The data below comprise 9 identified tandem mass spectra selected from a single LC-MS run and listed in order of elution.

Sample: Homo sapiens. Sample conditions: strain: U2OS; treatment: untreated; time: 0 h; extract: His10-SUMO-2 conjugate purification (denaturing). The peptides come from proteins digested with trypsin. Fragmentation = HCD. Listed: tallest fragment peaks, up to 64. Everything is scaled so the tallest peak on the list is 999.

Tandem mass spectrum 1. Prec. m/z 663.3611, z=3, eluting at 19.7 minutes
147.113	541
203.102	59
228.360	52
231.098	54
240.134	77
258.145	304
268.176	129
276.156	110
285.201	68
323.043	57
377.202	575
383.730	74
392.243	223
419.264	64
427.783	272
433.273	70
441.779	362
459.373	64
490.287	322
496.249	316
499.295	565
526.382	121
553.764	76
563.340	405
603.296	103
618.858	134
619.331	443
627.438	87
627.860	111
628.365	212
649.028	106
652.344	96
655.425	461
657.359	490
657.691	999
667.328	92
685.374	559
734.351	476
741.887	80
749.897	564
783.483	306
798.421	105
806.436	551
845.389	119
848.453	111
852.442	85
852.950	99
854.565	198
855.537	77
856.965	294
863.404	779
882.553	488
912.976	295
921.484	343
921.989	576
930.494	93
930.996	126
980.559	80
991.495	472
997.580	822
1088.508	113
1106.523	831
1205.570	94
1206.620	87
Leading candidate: KRKIEQVDKEDEITEK
Confidence in the match: confident
Other possibilities: n/a
Peak assignments:
147.113	541	y1
203.102	59	internal TE-CO
228.360	52	?
231.098	54	internal TE
240.134	77	?
258.145	304	y2-H2O
268.176	129	b2-NH3
276.156	110	y2
285.201	68	b2
323.043	57	?
377.202	575	y3
383.730	74	b6-NH3++
392.243	223	b6++
419.264	64	?
427.783	272	?
433.273	70	b7-NH3++
441.779	362	b7++
459.373	64	?
490.287	322	y4
496.249	316	y8++
499.295	565	b8++
526.382	121	b4
553.764	76	y9++
563.340	405	b9++
603.296	103	y10++
618.858	134	b10-H2O++
619.331	443	y5
627.438	87	?
627.860	111	b10++
628.365	212	?
649.028	106	?
652.344	96	?
655.425	461	b5
657.359	490	p-H2O+++
657.691	999	p-NH3+++
667.328	92	y11++
685.374	559	b11++
734.351	476	y6
741.887	80	?
749.897	564	b12++
783.483	306	b6
798.421	105	?
806.436	551	b13++
845.389	119	y7-H2O
848.453	111	b14-NH3++
852.442	85	y14++
852.950	99	y14++ iso1
854.565	198	?
855.537	77	?
856.965	294	b14++
863.404	779	y7
882.553	488	b7
912.976	295	b15-NH3++
921.484	343	b15++
921.989	576	b15++ iso1
930.494	93	y15++
930.996	126	y15++ iso1
980.559	80	b8-NH3
991.495	472	y8
997.580	822	b8
1088.508	113	y9-H2O
1106.523	831	y9
1205.570	94	?
1206.620	87	?

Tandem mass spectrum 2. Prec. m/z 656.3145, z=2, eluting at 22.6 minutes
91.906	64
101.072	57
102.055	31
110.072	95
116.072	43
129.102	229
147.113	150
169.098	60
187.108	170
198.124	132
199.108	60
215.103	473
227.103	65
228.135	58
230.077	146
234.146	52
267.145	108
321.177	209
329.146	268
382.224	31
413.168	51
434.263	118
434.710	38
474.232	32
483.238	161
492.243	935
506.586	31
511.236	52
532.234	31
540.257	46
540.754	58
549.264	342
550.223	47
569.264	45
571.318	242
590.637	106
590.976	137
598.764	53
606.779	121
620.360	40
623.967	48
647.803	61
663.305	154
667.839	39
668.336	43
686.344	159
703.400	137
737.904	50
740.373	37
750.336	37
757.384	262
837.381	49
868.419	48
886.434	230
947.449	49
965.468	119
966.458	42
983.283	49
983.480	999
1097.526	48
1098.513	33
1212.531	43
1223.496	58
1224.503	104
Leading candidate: VDNPEADHLSSK
Confidence in the match: confident
Other possibilities: n/a
Peak assignments:
91.906	64	?
101.072	57	?
102.055	31	imm(E)
110.072	95	imm(H)
116.072	43	?
129.102	229	y1-H2O
147.113	150	y1
169.098	60	?
187.108	170	a2
198.124	132	?
199.108	60	internal PE-CO
215.103	473	b2
227.103	65	internal PE
228.135	58	?
230.077	146	internal DN
234.146	52	y2
267.145	108	?
321.177	209	y3
329.146	268	b3
382.224	31	?
413.168	51	internal PEAD
434.263	118	y4
434.710	38	y8-H2O++
474.232	32	?
483.238	161	y9-H2O++
492.243	935	y9++
506.586	31	?
511.236	52	?
532.234	31	?
540.257	46	y10-H2O++
540.754	58	y10-NH3++
549.264	342	y10++
550.223	47	internal PEADH
569.264	45	?
571.318	242	y5
590.637	106	?
590.976	137	?
598.764	53	?
606.779	121	y11++
620.360	40	?
623.967	48	?
647.803	61	p-NH3++
663.305	154	?
667.839	39	?
668.336	43	y6-H2O
686.344	159	y6
703.400	137	?
737.904	50	?
740.373	37	?
750.336	37	?
757.384	262	y7
837.381	49	?
868.419	48	y8-H2O
886.434	230	y8
947.449	49	?
965.468	119	y9-H2O
966.458	42	y9-NH3
983.283	49	?
983.480	999	y9
1097.526	48	y10
1098.513	33	?
1212.531	43	?
1223.496	58	?
1224.503	104	?

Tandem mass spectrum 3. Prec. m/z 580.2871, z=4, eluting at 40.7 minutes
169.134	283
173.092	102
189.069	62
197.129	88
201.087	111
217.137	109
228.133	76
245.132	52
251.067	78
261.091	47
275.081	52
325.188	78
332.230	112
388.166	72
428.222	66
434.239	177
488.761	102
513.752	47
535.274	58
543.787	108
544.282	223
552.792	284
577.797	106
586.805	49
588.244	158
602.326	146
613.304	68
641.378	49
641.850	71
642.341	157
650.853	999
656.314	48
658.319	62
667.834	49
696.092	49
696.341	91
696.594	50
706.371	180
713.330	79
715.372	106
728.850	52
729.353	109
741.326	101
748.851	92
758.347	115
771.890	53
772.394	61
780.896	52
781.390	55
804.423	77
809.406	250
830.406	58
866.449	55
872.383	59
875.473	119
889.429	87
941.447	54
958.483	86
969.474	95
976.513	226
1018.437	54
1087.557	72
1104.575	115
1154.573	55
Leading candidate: AELNC[Carbamidomethyl]LGMEPVQTANSRN[Deamidated]GKK
Confidence in the match: probable
Other possibilities: AELNC[Carbamidomethyl]LGMEPVQTAN[Deamidated]SRNGKK (unlikely)
Peak assignments under the best match:
169.134	283	internal PV-CO
173.092	102	a2
189.069	62	internal GM
197.129	88	internal PV
201.087	111	b2
217.137	109	?
228.133	76	internal LN
245.132	52	?
251.067	78	?
261.091	47	internal ME
275.081	52	internal NC[Carbamidomethyl]
325.188	78	internal PVQ
332.230	112	y3
388.166	72	internal LNC[Carbamidomethyl]
428.222	66	?
434.239	177	y12+++
488.761	102	y9++
513.752	47	?
535.274	58	?
543.787	108	y10-H2O++
544.282	223	y10-NH3++
552.792	284	y10++
577.797	106	?
586.805	49	?
588.244	158	b5
602.326	146	y11++
613.304	68	?
641.378	49	?
641.850	71	y12-H2O++
642.341	157	y12-NH3++
650.853	999	y12++
656.314	48	?
658.319	62	?
667.834	49	?
696.092	49	?
696.341	91	?
696.594	50	?
706.371	180	y13-H2O++
713.330	79	?
715.372	106	y13++
728.850	52	?
729.353	109	?
741.326	101	b7-NH3
748.851	92	?
758.347	115	b7
771.890	53	y14-H2O++
772.394	61	y14-H2O++ iso1
780.896	52	y14++
781.390	55	?
804.423	77	y7
809.406	250	y15++
830.406	58	?
866.449	55	?
872.383	59	?
875.473	119	y8
889.429	87	?
941.447	54	?
958.483	86	?
969.474	95	?
976.513	226	y9
1018.437	54	b9
1087.557	72	y10-NH3
1104.575	115	y10
1154.573	55	?

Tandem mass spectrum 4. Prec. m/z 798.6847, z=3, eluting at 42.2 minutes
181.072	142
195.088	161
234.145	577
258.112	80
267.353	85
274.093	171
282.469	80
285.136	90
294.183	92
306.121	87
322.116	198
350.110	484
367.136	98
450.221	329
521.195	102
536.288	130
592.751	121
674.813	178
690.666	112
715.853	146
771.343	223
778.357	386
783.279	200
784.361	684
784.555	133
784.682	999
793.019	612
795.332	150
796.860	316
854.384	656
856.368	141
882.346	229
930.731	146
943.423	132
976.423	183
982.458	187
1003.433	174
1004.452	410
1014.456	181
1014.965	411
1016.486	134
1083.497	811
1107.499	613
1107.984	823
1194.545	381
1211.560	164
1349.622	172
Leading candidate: [Carbamyl]-HGESGSMAVFHQTQGPSYSESK
Confidence in the match: probable
Other possibilities: n/a
Peak assignments:
181.072	142	b1
195.088	161	?
234.145	577	y2
258.112	80	?
267.353	85	?
274.093	171	?
282.469	80	?
285.136	90	?
294.183	92	?
306.121	87	?
322.116	198	?
350.110	484	?
367.136	98	b3
450.221	329	y4
521.195	102	?
536.288	130	?
592.751	121	?
674.813	178	y12++
690.666	112	?
715.853	146	?
771.343	223	?
778.357	386	?
783.279	200	?
784.361	684	?
784.555	133	?
784.682	999	?
793.019	612	p-NH3+++
795.332	150	?
796.860	316	?
854.384	656	y8
856.368	141	?
882.346	229	?
930.731	146	?
943.423	132	?
976.423	183	?
982.458	187	y9
1003.433	174	?
1004.452	410	?
1014.456	181	y19++
1014.965	411	y19++ iso1
1016.486	134	?
1083.497	811	y10
1107.499	613	y21++
1107.984	823	?
1194.545	381	y11-NH3
1211.560	164	y11
1349.622	172	?

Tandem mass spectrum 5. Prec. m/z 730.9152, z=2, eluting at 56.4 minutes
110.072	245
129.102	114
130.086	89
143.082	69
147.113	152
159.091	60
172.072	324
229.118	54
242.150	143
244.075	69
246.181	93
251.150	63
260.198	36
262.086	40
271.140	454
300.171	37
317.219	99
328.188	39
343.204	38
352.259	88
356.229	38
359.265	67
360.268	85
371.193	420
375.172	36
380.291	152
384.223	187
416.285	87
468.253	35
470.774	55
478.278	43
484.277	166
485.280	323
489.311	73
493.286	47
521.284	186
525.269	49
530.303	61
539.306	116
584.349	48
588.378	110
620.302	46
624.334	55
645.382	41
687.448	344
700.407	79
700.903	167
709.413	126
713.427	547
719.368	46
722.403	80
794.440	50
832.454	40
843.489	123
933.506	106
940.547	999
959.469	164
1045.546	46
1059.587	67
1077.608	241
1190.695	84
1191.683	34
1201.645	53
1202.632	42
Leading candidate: [Carbamyl]-QVIHPGLQEVGLK
Confidence in the match: confident
Other possibilities: n/a
Peak assignments:
110.072	245	imm(H)
129.102	114	y1-H2O
130.086	89	y1-NH3
143.082	69	?
147.113	152	y1
159.091	60	?
172.072	324	b1
229.118	54	internal EV
242.150	143	internal LQ
244.075	69	?
246.181	93	?
251.150	63	internal IH
260.198	36	y2
262.086	40	?
271.140	454	b2
300.171	37	?
317.219	99	y3
328.188	39	y6-H2O++
343.204	38	?
352.259	88	?
356.229	38	a3
359.265	67	?
360.268	85	?
371.193	420	internal LQE
375.172	36	?
380.291	152	?
384.223	187	b3
416.285	87	y4
468.253	35	?
470.774	55	y9++
478.278	43	?
484.277	166	?
485.280	323	?
489.311	73	?
493.286	47	a4
521.284	186	b4
525.269	49	internal PGLQE
530.303	61	y10-H2O++
539.306	116	y10++
584.349	48	?
588.378	110	?
620.302	46	?
624.334	55	internal PGLQEV
645.382	41	y12++
687.448	344	?
700.407	79	?
700.903	167	?
709.413	126	?
713.427	547	?
719.368	46	?
722.403	80	p-NH3++
794.440	50	?
832.454	40	?
843.489	123	y8
933.506	106	?
940.547	999	y9
959.469	164	?
1045.546	46	b9
1059.587	67	y10-H2O
1077.608	241	y10
1190.695	84	y11
1191.683	34	?
1201.645	53	b11
1202.632	42	?

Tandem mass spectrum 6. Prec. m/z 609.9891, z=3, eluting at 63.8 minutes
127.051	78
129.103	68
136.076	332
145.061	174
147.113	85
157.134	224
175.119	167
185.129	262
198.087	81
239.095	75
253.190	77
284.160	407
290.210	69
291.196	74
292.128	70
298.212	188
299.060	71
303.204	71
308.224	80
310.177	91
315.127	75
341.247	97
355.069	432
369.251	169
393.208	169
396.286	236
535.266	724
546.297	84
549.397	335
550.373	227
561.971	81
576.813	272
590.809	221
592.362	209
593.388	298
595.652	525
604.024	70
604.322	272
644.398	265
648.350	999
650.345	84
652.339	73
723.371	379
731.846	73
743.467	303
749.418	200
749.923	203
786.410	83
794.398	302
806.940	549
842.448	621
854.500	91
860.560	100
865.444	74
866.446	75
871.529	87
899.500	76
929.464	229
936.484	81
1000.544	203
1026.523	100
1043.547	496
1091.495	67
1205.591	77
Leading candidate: [Carbamyl]-TADSLRVLSGHLMQTR
Confidence in the match: confident
Other possibilities: n/a
Peak assignments:
127.051	78	?
129.103	68	?
136.076	332	?
145.061	174	b1
147.113	85	?
157.134	224	?
175.119	167	y1
185.129	262	?
198.087	81	b2-H2O
239.095	75	?
253.190	77	?
284.160	407	?
290.210	69	?
291.196	74	?
292.128	70	?
298.212	188	?
299.060	71	?
303.204	71	?
308.224	80	?
310.177	91	?
315.127	75	?
341.247	97	?
355.069	432	?
369.251	169	?
393.208	169	y6++
396.286	236	?
535.266	724	y4
546.297	84	?
549.397	335	?
550.373	227	?
561.971	81	y15+++
576.813	272	?
590.809	221	b11++
592.362	209	?
593.388	298	?
595.652	525	?
604.024	70	?
604.322	272	?
644.398	265	?
648.350	999	y5
650.345	84	?
652.339	73	?
723.371	379	?
731.846	73	?
743.467	303	?
749.418	200	y13++
749.923	203	y13++ iso1
786.410	83	b7
794.398	302	?
806.940	549	y14++
842.448	621	y15++
854.500	91	?
860.560	100	?
865.444	74	?
866.446	75	?
871.529	87	?
899.500	76	b8
929.464	229	y8
936.484	81	?
1000.544	203	?
1026.523	100	b10-NH3
1043.547	496	b10
1091.495	67	?
1205.591	77	?

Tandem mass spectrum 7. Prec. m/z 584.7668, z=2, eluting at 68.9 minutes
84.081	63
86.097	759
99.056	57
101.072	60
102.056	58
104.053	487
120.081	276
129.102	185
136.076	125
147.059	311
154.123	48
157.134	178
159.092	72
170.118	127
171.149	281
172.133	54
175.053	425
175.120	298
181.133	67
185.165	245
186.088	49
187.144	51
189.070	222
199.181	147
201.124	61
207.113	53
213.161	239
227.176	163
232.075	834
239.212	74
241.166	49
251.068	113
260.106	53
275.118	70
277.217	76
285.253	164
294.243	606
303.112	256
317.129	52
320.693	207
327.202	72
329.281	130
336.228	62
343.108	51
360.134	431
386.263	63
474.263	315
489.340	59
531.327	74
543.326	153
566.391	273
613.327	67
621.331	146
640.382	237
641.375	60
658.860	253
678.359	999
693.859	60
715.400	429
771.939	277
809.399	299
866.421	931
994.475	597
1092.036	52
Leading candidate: [Carbamyl]-MGAGMGFGLER
Confidence in the match: confident
Other possibilities: n/a
Peak assignments:
84.081	63	?
86.097	759	imm(L/I)
99.056	57	?
101.072	60	?
102.056	58	imm(E)
104.053	487	imm(M)
120.081	276	imm(F)
129.102	185	?
136.076	125	?
147.059	311	a1
154.123	48	?
157.134	178	?
159.092	72	?
170.118	127	?
171.149	281	?
172.133	54	?
175.053	425	b1
175.120	298	y1
181.133	67	?
185.165	245	?
186.088	49	internal GAG
187.144	51	?
189.070	222	internal GM
199.181	147	?
201.124	61	?
207.113	53	?
213.161	239	?
227.176	163	?
232.075	834	b2
239.212	74	?
241.166	49	?
251.068	113	?
260.106	53	internal AGM
275.118	70	a3
277.217	76	?
285.253	164	?
294.243	606	?
303.112	256	b3
317.129	52	internal GAGM
320.693	207	?
327.202	72	?
329.281	130	?
336.228	62	?
343.108	51	?
360.134	431	b4
386.263	63	?
474.263	315	y4
489.340	59	?
531.327	74	?
543.326	153	?
566.391	273	?
613.327	67	?
621.331	146	y5
640.382	237	?
641.375	60	?
658.860	253	?
678.359	999	y6
693.859	60	?
715.400	429	?
771.939	277	?
809.399	299	y7
866.421	931	y8
994.475	597	y10
1092.036	52	?

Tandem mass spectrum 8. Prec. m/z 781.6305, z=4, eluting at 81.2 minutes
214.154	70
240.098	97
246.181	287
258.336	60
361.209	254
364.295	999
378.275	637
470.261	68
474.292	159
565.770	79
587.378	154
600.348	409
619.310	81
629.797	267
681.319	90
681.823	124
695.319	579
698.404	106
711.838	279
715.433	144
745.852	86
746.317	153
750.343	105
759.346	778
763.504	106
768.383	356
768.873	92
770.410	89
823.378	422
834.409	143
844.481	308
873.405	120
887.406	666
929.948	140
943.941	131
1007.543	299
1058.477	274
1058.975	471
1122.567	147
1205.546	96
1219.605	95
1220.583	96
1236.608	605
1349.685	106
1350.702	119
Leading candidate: EREMAEIRDQMQQQLNDYEQLLDVK with an M+1 precursor
Confidence in the match: probable
Other possibilities: n/a
Peak assignments:
214.154	70	?
240.098	97	?
246.181	287	y2
258.336	60	?
361.209	254	y3
364.295	999	?
378.275	637	?
470.261	68	internal QLLD
474.292	159	y4
565.770	79	b9++
587.378	154	y5
600.348	409	?
619.310	81	?
629.797	267	b10++
681.319	90	?
681.823	124	?
695.319	579	b11++
698.404	106	y6-NH3
711.838	279	?
715.433	144	y6
745.852	86	?
746.317	153	b6
750.343	105	b12-H2O++
759.346	778	b12++
763.504	106	?
768.383	356	?
768.873	92	?
770.410	89	?
823.378	422	b13++
834.409	143	?
844.481	308	y7
873.405	120	?
887.406	666	b14++
929.948	140	?
943.941	131	b15++
1007.543	299	y8
1058.477	274	b17++
1058.975	471	b17++ iso1
1122.567	147	y9
1205.546	96	?
1219.605	95	y10-NH3
1220.583	96	?
1236.608	605	y10
1349.685	106	y11
1350.702	119	?

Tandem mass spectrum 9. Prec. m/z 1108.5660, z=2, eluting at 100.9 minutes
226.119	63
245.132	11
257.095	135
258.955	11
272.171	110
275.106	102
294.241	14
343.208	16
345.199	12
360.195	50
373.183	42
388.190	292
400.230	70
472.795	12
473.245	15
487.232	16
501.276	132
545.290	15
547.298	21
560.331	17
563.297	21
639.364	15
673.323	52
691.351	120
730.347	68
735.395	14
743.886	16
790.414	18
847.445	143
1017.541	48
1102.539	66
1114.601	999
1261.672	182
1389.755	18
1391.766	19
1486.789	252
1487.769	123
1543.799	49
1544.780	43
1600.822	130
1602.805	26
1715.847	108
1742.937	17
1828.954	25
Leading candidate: [Acetyl]-TMLLDGGPQFPGLGVGSFGAPR
Confidence in the match: confident
Other possibilities: n/a
Peak assignments:
226.119	63	internal PQ
245.132	11	internal ML
257.095	135	b2-H2O
258.955	11	?
272.171	110	y2
275.106	102	b2
294.241	14	?
343.208	16	y3
345.199	12	?
360.195	50	a3
373.183	42	?
388.190	292	b3
400.230	70	y4
472.795	12	?
473.245	15	internal MLLD
487.232	16	?
501.276	132	b4
545.290	15	?
547.298	21	y5
560.331	17	?
563.297	21	?
639.364	15	?
673.323	52	b6
691.351	120	y7
730.347	68	b7
735.395	14	?
743.886	16	y15++
790.414	18	y8
847.445	143	y9
1017.541	48	y11
1102.539	66	?
1114.601	999	y12
1261.672	182	y13
1389.755	18	?
1391.766	19	?
1486.789	252	y15
1487.769	123	?
1543.799	49	y16
1544.780	43	?
1600.822	130	y17
1602.805	26	?
1715.847	108	y18
1742.937	17	?
1828.954	25	y19